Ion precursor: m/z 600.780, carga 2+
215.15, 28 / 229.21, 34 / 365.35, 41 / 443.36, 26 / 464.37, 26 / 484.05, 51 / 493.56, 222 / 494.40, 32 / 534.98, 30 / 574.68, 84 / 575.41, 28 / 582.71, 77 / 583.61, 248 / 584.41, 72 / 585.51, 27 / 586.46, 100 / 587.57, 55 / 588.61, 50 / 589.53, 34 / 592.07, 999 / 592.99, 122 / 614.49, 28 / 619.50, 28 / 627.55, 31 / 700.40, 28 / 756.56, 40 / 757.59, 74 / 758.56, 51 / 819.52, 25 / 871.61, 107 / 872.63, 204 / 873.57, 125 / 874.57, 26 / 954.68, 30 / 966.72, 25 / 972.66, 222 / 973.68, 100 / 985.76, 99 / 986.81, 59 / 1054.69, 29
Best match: NNTDEYVAFK
Estimated probability: 0.99
Explained intensity: 45%
Bonds covered: 7 of 9
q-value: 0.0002
From protein: MSP domain-containing protein (SELMODRAFT_271653, D8SK45)
Taxon: Selaginella moellendorffii
Marked peaks:
215.15, 28 <unassigned> / 229.21, 34 <b2> / 365.35, 41 <y3> / 443.36, 26 <unassigned> / 464.37, 26 <y4> / 484.05, 51 <unassigned> / 493.56, 222 <unassigned> / 494.40, 32 <unassigned> / 534.98, 30 <unassigned> / 574.68, 84 <unassigned> / 575.41, 28 <unassigned> / 582.71, 77 <unassigned> / 583.61, 248 <unassigned> / 584.41, 72 <unassigned> / 585.51, 27 <unassigned> / 586.46, 100 <unassigned> / 587.57, 55 <unassigned> / 588.61, 50 <unassigned> / 589.53, 34 <unassigned> / 592.07, 999 <precursor-H2O++> / 592.99, 122 <unassigned> / 614.49, 28 <unassigned> / 619.50, 28 <unassigned> / 627.55, 31 <y5> / 700.40, 28 <unassigned> / 756.56, 40 <y6> / 757.59, 74 <unassigned> / 758.56, 51 <unassigned> / 819.52, 25 <b7-NH3> / 871.61, 107 <y7> / 872.63, 204 <unassigned> / 873.57, 125 <unassigned> / 874.57, 26 <unassigned> / 954.68, 30 <y8-H2O> / 966.72, 25 <unassigned> / 972.66, 222 <y8> / 973.68, 100 <y8 isotope> / 985.76, 99 <unassigned> / 986.81, 59 <unassigned> / 1054.69, 29 <b9>

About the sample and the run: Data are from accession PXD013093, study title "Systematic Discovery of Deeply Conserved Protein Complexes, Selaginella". Sample species: Selaginella moellendorffii. The sample: run type: fraction series; material: green tissue; extract: native protein extract, size exclusion chromatography; fraction: SEC fraction 05. Proteolytic enzyme: trypsin. Spectra from Orbitrap Fusion Lumos. Fragment masses are of low resolution, good to about 0.5 m/z.